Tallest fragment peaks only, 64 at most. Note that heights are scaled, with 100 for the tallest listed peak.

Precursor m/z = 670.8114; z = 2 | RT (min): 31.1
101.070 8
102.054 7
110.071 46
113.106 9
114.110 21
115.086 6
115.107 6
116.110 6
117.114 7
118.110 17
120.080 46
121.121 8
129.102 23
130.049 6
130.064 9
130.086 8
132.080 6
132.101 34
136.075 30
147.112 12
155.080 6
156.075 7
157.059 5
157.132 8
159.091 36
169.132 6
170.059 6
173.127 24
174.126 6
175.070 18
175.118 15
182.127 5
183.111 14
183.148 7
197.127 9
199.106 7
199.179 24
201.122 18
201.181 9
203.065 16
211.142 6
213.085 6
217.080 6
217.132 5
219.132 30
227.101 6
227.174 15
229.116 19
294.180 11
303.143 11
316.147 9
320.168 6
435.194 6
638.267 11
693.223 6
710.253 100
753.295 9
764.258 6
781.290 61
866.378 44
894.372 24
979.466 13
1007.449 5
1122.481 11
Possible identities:
#1 YRDC[Carbamidomethyl]DAILDSL (prob. 99%)
Molecular formula: C56H89N15O21S
Precursor mass error: +0.3 ppm
Bonds covered: 8 of 10
Source protein: Uncharacterized protein (CSKR_201538, A0A8T1MSW8)
Protein positions: 17-27
Species: Clonorchis sinensis
Measured neutral mass: 1339.608 Da
Specificity: one end was not made by the enzyme
Residues the ladder does not order: Y1-R2, C4-D5
Assigned peaks: 132.101: y1, 136.075: imm(Y), 201.122: y2-H2O, 219.132: y2, 303.143: b2-NH3, 316.147: y3-H2O, 320.168: b2, 435.194: b3, 693.223: b5-NH3, 710.253: b5, 753.295: a6, 764.258: b6-NH3, 781.290: b6, 866.378: a7, 894.372: b7, 979.466: a8, 1007.449: b8, 1122.481: b9

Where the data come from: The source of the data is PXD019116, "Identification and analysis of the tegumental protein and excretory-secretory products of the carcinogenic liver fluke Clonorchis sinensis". The study's record names Rattus norvegicus and Clonorchis sinensis. Recorded for this sample: time: adult stage. The proteins underwent trypsin digestion. The spectra were recorded on LTQ Orbitrap Elite.